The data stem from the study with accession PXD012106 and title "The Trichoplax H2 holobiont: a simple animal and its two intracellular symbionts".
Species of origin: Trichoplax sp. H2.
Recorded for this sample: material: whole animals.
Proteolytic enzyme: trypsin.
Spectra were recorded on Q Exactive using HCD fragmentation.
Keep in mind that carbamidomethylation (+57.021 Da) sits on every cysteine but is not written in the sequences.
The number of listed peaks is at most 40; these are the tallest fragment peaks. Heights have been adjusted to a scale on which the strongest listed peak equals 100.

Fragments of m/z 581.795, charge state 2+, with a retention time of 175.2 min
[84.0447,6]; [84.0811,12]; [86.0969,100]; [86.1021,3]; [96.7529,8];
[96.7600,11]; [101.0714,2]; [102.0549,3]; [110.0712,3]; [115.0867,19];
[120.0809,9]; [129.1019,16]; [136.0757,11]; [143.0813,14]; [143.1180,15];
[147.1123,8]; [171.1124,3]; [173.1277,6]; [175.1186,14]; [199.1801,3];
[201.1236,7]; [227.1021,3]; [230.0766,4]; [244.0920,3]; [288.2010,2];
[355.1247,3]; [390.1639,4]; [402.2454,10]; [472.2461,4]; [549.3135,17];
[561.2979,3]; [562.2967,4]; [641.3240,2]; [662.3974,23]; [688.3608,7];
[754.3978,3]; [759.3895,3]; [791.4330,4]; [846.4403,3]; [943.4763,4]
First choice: AADNELFNIR - high
Modified residues: none
Backbone bonds with an ion: 7 of 9
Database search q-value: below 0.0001
Source protein: Syntaxin-binding protein 4 (TRIADDRAFT_64242, B3S767)
Position in protein: 770-779
Residues the ladder does not order: D3-N4
What each peak is:
  175.1186 y1
  288.2010 y2
  402.2454 y3
  549.3135 y4
  662.3974 y5
  791.4330 y6
  143.0813 b2
  355.1247 b4-NH3
  115.0867 a2
  230.0766 internal DN
  244.0920 internal NE
  84.0447 imm E-H2O
  86.0969 imm L/I
  102.0549 imm E
  120.0809 imm F